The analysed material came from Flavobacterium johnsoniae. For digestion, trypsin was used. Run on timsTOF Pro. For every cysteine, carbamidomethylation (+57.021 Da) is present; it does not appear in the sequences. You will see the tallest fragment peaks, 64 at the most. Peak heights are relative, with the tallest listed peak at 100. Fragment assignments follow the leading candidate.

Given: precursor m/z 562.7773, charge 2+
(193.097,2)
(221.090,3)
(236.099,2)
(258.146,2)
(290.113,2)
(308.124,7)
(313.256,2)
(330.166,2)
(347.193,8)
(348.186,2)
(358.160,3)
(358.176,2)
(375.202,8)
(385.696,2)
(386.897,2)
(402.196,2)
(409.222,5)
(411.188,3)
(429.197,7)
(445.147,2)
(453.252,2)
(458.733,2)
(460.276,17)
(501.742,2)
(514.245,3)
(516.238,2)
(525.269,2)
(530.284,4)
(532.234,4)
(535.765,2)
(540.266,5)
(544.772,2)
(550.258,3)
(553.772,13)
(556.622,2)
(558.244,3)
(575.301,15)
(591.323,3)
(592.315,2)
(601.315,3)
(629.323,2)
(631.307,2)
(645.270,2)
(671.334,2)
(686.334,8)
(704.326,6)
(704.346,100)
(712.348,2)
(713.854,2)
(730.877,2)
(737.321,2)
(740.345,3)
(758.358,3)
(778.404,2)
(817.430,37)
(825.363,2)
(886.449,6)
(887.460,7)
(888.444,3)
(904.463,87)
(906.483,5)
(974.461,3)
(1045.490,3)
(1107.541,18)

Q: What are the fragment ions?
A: y6 704.346 | y8 904.463 | y7 817.430 | y4 460.276 | y5 575.301 | prec-H2O²⁺ 553.772 | y6-H2O 686.334 | y3 347.193 | y8-H2O M+1 887.460 | internal EDLA 429.197 | b3 308.124 | y8-H2O 886.449 | y7²⁺ 409.222 | b5-H2O 532.234 | internal IED 358.160 | b2 221.090 | b5 550.258 | y9-H2O²⁺ 525.269 | b3-H2O 290.113 | y3-NH3 330.166 | y2-H2O 258.146 | a2 193.097

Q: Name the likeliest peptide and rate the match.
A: GYSIEDLAEK
Confidence: almost certain
Other possibilities: none

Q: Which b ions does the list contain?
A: b2, b3 and b5.